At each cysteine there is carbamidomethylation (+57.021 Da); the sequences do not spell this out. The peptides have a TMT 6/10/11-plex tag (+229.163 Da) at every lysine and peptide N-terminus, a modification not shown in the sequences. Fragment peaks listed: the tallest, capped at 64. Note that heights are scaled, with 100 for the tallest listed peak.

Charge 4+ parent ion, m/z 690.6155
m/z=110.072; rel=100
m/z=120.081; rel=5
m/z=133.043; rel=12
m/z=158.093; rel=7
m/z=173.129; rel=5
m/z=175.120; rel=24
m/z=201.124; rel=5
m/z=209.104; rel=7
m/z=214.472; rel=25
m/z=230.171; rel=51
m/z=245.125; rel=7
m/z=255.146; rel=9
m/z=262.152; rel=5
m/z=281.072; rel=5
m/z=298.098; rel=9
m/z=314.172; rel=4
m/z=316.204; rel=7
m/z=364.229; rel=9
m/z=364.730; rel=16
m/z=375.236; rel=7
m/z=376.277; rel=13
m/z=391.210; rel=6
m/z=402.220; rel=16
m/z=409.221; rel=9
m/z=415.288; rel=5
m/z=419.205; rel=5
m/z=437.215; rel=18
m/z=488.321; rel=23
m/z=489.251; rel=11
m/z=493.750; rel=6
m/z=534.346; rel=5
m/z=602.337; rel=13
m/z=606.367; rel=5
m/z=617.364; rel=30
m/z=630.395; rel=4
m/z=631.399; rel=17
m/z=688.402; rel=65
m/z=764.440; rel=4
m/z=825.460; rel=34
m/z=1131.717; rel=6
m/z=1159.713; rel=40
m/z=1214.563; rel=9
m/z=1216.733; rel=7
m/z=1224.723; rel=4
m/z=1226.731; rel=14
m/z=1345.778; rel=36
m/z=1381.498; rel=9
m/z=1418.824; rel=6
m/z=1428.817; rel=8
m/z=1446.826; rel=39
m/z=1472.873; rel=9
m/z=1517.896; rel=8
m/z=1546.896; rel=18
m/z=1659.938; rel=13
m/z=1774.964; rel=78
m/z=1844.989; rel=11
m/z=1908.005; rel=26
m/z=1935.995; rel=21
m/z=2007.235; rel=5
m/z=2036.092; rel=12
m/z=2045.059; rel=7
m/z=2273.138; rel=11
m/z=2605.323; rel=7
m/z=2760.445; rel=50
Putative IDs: {"GDSLSLKGETVNDCHAEIISR": "99%"}
Modifications: only the fixed ones; Molecular formula: C110[13C]8H197N31[15N]2O40S; Calculated mass: 2758.4325 Da; Precursor mass error: +0.1 ppm; Intensity explained: 65%; Bonds covered: 17 of 20; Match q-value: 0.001; From protein: Double-stranded RNA-specific adenosine deaminase (ADAR, P55265); Neutral mass: 2758.433 Da
Fragment assignments:
m/z=110.072; rel=100; ion=immonium H
m/z=120.081; rel=5; ion=n/a
m/z=133.043; rel=12; ion=immonium C(cam)
m/z=158.093; rel=7; ion=y1-NH3+
m/z=173.129; rel=5; ion=int(SL-CO)
m/z=175.120; rel=24; ion=y1+
m/z=201.124; rel=5; ion=int(SL)
m/z=209.104; rel=7; ion=int(HA)
m/z=214.472; rel=25; ion=n/a
m/z=230.171; rel=51; ion=tag ion
m/z=245.125; rel=7; ion=y2-NH3+
m/z=255.146; rel=9; ion=n/a
m/z=262.152; rel=5; ion=y2+
m/z=281.072; rel=5; ion=n/a
m/z=298.098; rel=9; ion=int(CH)
m/z=314.172; rel=4; ion=int(AEI)
m/z=316.204; rel=7; ion=n/a
m/z=364.229; rel=9; ion=n/a
m/z=364.730; rel=16; ion=n/a
m/z=375.236; rel=7; ion=y3+
m/z=376.277; rel=13; ion=n/a
m/z=391.210; rel=6; ion=n/a
m/z=402.220; rel=16; ion=b2+
m/z=409.221; rel=9; ion=n/a
m/z=415.288; rel=5; ion=int(KG)
m/z=419.205; rel=5; ion=n/a
m/z=437.215; rel=18; ion=n/a
m/z=488.321; rel=23; ion=y4+
m/z=489.251; rel=11; ion=b3+
m/z=493.750; rel=6; ion=n/a
m/z=534.346; rel=5; ion=n/a
m/z=602.337; rel=13; ion=b4+
m/z=606.367; rel=5; ion=n/a
m/z=617.364; rel=30; ion=y5+
m/z=630.395; rel=4; ion=n/a
m/z=631.399; rel=17; ion=n/a
m/z=688.402; rel=65; ion=y6+
m/z=764.440; rel=4; ion=b11-H2O++
m/z=825.460; rel=34; ion=y7+
m/z=1131.717; rel=6; ion=a7+
m/z=1159.713; rel=40; ion=b7+
m/z=1214.563; rel=9; ion=y10+
m/z=1216.733; rel=7; ion=b8+
m/z=1224.723; rel=4; ion=n/a
m/z=1226.731; rel=14; ion=n/a
m/z=1345.778; rel=36; ion=b9+
m/z=1381.498; rel=9; ion=n/a
m/z=1418.824; rel=6; ion=a10+
m/z=1428.817; rel=8; ion=b10-H2O+
m/z=1446.826; rel=39; ion=b10+
m/z=1472.873; rel=9; ion=n/a
m/z=1517.896; rel=8; ion=n/a
m/z=1546.896; rel=18; ion=n/a
m/z=1659.938; rel=13; ion=b12+
m/z=1774.964; rel=78; ion=b13+
m/z=1844.989; rel=11; ion=n/a
m/z=1908.005; rel=26; ion=n/a
m/z=1935.995; rel=21; ion=n/a
m/z=2007.235; rel=5; ion=n/a
m/z=2036.092; rel=12; ion=n/a
m/z=2045.059; rel=7; ion=n/a
m/z=2273.138; rel=11; ion=n/a
m/z=2605.323; rel=7; ion=n/a
m/z=2760.445; rel=50; ion=n/a

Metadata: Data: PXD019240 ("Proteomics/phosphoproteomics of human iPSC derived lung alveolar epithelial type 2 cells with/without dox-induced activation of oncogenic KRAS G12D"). The sample comes from Homo sapiens. Sample details: strain: iPSC line with NKX2-1 GFP and SFTPC tdTomato reporters; material: iPSC-derived alveolar epithelial type 2 cells; genotype: doxycycline-inducible KRAS G12D in AAVS1; extract: whole proteome; tmt mix: doxycycline vs vehicle. enzyme=trypsin. The data come from Q Exactive HF-X. Fragments with a clear isotope pattern were recalculated as singly charged ions.